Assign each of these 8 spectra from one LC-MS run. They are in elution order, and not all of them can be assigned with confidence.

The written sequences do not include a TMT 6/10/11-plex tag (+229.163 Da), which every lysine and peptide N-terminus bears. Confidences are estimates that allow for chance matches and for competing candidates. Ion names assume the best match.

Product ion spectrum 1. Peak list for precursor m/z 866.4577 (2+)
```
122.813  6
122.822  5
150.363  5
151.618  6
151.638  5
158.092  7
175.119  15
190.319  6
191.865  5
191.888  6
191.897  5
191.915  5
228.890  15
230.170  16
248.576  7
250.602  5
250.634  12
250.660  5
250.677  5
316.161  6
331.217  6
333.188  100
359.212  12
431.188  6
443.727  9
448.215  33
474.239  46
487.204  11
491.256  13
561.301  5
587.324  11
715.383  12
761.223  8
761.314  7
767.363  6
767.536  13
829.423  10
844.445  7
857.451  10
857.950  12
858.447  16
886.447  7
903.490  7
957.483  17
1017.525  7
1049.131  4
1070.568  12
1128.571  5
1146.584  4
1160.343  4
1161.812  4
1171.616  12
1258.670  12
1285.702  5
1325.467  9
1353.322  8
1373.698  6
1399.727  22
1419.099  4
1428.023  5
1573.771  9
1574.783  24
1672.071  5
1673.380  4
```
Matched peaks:
y1 +R 175.119
y3 +GT 333.188
y4 +N(deam) 448.215
y5 +I 561.301
y9 903.490
y10 +N 1017.525
y12 +IQ 1258.670
y13 +D 1373.698
b1 +E 359.212
b2 +D 474.239
b3 +I 587.324
b4 +Q 715.383
b5 +N 829.423
b6 +G 886.447
b7 +A 957.483
b8 +I 1070.568
b9 +T 1171.616
b11 +IN(deam) 1399.727
y1-NH3 158.092
y3-NH3 316.161
y4-NH3 431.188
y11-NH3 1128.571
a1 331.217
a6 858.447
p-H2O++ 857.451
p-NH3++ 857.950
tag ion 230.170
Suggested sequence: EDIQNGAITIN(deam)GTR
Assignment confidence: 0.99
Molecular formula: C69[13C]4H123N20[15N]O27 | Theoretical neutral mass: 1730.9002 Da

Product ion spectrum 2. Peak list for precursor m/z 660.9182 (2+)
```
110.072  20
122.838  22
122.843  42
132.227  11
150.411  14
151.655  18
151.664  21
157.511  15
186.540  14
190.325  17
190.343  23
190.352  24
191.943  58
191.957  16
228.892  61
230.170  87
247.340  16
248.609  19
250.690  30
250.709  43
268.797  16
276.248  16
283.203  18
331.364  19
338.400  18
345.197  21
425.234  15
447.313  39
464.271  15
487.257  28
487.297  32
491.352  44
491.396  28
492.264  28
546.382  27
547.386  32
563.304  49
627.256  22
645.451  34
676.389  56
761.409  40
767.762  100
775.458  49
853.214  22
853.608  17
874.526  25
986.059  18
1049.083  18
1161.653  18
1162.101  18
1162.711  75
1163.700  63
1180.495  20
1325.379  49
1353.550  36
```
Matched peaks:
y2 +KA 447.313
y3 +V 546.382
y4 +V 645.451
b1 +D 345.197
b2 +F 492.264
b3 +A 563.304
b4 +L 676.389
b5 +V 775.458
b6 +V 874.526
a2 464.271
tag ion 230.170
Suggested sequence: DFALVVKA
Assignment confidence: 0.99
Molecular formula: C57[13C]8H107N11[15N]2O15 | Theoretical neutral mass: 1319.8219 Da

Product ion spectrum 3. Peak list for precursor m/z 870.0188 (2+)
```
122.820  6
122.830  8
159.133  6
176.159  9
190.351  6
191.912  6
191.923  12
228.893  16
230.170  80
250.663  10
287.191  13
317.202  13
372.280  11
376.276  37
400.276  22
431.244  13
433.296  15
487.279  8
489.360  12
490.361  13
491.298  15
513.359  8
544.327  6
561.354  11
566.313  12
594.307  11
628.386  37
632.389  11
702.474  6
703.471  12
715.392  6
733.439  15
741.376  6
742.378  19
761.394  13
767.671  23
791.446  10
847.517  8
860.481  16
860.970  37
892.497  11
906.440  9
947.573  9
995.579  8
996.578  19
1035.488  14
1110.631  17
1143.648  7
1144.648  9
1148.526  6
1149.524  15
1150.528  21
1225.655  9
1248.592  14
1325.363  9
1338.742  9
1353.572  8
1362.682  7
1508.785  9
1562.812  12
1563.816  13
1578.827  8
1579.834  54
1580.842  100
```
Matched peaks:
y1 +K 376.276
y2 +G 433.296
y3 +Q 561.354
y4 +A 632.389
y5 +T 733.439
y7 +TL 947.573
y8 +Y 1110.631
y9 +D 1225.655
y10 +I 1338.742
b1 +G 287.191
b2 +I 400.276
b3 +I 513.359
b4 +D 628.386
b5 +Y 791.446
b6 +T 892.497
y3-NH3 544.327
a2 372.280
tag ion 230.170
Suggested sequence: GIIDYTLTAQGK picked at isotope +1
Assignment confidence: 0.99
Molecular formula: C73[13C]8H134N16[15N]2O23 | Theoretical neutral mass: 1737.0078 Da

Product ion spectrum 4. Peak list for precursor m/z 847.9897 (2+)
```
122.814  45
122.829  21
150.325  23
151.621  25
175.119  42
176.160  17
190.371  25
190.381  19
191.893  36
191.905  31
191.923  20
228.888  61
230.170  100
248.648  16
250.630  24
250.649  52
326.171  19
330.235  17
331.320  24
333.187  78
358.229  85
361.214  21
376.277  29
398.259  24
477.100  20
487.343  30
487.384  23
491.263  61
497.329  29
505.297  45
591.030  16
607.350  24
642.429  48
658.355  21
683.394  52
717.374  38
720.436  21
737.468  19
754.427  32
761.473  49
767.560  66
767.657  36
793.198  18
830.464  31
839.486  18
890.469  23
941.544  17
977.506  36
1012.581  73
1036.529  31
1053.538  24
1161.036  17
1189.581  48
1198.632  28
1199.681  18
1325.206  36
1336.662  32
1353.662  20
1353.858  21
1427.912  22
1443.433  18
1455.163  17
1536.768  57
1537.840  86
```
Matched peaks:
y1 +R 175.119
y6 642.429
y9 +PSD 941.544
y10 +A 1012.581
y12 +AD 1198.632
b2 +PA 398.259
b3 +V 497.329
b5 +AD 683.394
b6 +A 754.427
b9 +PSD 1053.538
p-NH3++ 839.486
tag ion 230.170
Suggested sequence: PAVADAPSDLAIIGR
Assignment confidence: 0.75

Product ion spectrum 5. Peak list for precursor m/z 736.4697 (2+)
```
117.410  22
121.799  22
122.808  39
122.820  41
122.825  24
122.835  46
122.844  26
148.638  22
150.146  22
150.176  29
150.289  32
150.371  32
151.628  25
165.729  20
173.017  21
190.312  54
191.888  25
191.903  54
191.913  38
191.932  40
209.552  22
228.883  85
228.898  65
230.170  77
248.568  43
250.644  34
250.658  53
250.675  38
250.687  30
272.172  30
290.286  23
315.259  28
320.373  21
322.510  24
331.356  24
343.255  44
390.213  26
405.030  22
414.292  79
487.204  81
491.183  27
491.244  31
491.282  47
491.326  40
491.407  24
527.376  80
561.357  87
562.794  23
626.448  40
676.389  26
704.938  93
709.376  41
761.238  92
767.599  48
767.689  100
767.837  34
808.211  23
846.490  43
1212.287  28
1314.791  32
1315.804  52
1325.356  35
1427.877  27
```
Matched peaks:
y4 561.357
y5 +N(deam) 676.389
y7 +GI 846.490
b1 +L 343.255
b2 +A 414.292
b3 +I 527.376
b4 +V 626.448
a1 315.259
tag ion 230.170
Suggested sequence: LAIVGIN(deam)GAGK
Assignment confidence: 0.40

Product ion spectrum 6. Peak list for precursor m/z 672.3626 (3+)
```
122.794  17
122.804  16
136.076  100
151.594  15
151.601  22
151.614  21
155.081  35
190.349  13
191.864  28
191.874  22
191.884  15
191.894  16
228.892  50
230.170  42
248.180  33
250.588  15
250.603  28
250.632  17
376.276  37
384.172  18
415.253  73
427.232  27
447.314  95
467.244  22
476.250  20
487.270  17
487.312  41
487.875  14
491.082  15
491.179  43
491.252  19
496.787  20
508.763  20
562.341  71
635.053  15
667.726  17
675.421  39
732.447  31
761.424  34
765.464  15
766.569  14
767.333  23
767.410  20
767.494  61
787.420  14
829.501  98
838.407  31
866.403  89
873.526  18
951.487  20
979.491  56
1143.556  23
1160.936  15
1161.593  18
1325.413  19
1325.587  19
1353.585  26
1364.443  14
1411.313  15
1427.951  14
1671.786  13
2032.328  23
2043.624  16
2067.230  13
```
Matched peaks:
y1 +K 376.276
y2 +A 447.314
y3 +D 562.341
y4 +L 675.421
y6 +PT 873.526
b5 767.333
b6 +V 866.403
b7 +L 979.491
a6 838.407
internal DVLY 491.252
Y immonium 136.076
tag ion 230.170
Suggested sequence: VDSPDVLYPTLDAK plus an aluminium ion in place of three protons (+23.958 Da), site not determined
Assignment confidence: 0.90

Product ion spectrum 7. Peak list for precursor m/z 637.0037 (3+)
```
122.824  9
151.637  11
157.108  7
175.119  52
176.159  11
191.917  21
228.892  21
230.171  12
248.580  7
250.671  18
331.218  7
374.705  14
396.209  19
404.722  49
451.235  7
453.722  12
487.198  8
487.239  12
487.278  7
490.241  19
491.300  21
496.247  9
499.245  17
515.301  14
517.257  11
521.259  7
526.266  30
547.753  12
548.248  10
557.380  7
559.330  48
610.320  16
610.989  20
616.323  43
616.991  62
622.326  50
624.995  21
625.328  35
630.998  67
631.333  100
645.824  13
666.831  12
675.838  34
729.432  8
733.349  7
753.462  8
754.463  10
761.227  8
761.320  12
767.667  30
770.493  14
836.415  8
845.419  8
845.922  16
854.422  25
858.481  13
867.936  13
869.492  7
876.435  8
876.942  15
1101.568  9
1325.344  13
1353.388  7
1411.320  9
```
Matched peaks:
y1 +R 175.119
y5 557.380
y7 +NV 770.493
y10++ +AGD(ca) 526.266
y13++ +LGE 675.838
y14++ +D 733.349
b1 +T 331.218
b3 +LD 559.330
b5 +LG 729.432
b6 +E 858.481
y1-H2O 157.108
y7-NH3 753.462
y8-NH3++ 453.722
y10-H2O++ 517.257
y13-H2O++ 666.831
p-H2O+++ 630.998
p-NH3+++ 631.333
tag ion 230.171
Suggested sequence: TLDLGEAGDNVGVLLR with a calcium ion in place of two protons (+37.947 Da) (unlocalised)
Assignment confidence: 0.90

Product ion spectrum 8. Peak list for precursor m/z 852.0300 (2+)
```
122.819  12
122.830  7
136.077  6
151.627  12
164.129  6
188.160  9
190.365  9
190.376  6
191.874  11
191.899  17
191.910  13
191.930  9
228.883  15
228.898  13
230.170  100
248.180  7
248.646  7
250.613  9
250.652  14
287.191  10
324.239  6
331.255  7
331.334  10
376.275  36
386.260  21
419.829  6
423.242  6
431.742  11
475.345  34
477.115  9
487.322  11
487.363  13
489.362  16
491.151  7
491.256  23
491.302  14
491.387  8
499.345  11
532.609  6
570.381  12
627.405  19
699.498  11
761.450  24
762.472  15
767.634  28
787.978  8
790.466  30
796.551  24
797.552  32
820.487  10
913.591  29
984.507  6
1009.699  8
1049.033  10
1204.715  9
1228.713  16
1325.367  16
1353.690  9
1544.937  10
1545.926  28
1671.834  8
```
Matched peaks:
y1 +K 376.275
y2 +V 475.345
y6 913.591
y9 +AGY 1204.715
b1 +G 287.191
b2 +V 386.260
b3 +L 499.345
b4 +A 570.381
b5 +G 627.405
b6 +Y 790.466
b10 1228.713
a6 762.472
Y immonium 136.077
tag ion 230.170
Suggested sequence: GVLAGYPLIDVK
Assignment confidence: 0.99
Molecular formula: C75[13C]8H137N15[15N]2O20 | Theoretical neutral mass: 1702.0435 Da

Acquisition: Organism of origin: Lacticaseibacillus rhamnosus. Conditions of this sample: strain: BS-Pro-8 (KCTC 15876BP); material: bacterial vesicles (extracellular vesicles and cell-derived vesicles, pooled); method: TMT 6-plex, nano-LC C18, Orbitrap Exploris 480; tmt channels: extracellular vesicles and cell-derived vesicles. For digestion, trypsin was used. Dissociation method: HCD.